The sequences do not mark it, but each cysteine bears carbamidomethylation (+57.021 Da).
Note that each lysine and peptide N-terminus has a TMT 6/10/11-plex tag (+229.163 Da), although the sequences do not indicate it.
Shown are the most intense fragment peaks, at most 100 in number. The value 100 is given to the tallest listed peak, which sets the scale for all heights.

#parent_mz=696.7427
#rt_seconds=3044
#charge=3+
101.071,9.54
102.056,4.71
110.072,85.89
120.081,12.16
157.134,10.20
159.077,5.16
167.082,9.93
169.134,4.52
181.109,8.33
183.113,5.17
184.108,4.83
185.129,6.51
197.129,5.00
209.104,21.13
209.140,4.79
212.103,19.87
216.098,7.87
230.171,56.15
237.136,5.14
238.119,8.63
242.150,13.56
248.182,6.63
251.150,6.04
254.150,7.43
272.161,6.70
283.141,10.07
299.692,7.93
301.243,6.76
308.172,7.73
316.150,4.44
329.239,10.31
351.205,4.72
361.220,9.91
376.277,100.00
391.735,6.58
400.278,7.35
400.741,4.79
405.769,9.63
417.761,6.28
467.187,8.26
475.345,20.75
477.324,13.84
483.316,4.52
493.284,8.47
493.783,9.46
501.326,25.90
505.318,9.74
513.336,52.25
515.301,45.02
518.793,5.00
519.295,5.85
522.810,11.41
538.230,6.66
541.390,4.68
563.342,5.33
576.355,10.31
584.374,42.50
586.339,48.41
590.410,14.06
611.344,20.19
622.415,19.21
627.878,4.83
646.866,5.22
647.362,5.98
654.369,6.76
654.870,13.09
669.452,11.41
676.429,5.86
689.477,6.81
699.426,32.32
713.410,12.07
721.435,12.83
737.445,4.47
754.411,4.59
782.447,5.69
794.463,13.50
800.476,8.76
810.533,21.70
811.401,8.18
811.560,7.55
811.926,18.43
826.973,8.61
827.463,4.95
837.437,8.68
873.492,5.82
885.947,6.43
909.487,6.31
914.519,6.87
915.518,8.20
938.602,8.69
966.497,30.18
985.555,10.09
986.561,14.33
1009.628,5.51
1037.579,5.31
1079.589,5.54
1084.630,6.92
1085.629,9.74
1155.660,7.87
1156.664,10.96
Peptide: LGTPVLQALGDGDFVK
Certainty: 0.99
Chemical formula: C90[13C]8H160N20[15N]2O27
Explained intensity: 28%
Bond coverage: 13 of 15
Neutral mass: 2087.206 Da
Residues the ladder does not order: P4-L6
Ion assignments: Imm-Q at 101.071, Imm-F at 120.081, whole tag at 230.171, internal ALG at 242.150, y(1) at 376.277, b(2) at 400.278, y(2) at 475.345, b(3)-H2O at 483.316, b(3) at 501.326, y(3) at 622.415, y(4) at 737.445, y(5) at 794.463, b(6) at 810.533, y(15)²⁺ at 873.492, y(6) at 909.487, b(7) at 938.602, y(7) at 966.497, b(8) at 1009.628, y(8) at 1079.589

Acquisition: The sample under study is from Homo sapiens. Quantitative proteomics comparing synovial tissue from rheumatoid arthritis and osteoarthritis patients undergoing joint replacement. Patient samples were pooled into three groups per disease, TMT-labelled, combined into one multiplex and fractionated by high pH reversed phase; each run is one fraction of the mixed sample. Synovial tissue lysed in SDT buffer (SDS, Tris, DTT), trypsin digestion, TMT labelling, high pH reversed-phase fractionation into fractions, LC-MS/MS on Q Exactive. Sample details: run type: fraction series; material: synovial tissue; mixed groups: rheumatoid arthritis pools and osteoarthritis pools; extract: high pH reversed-phase peptide fraction. The proteins underwent trypsin digestion. Instrument used: Q Exactive. Fragmentation used: HCD.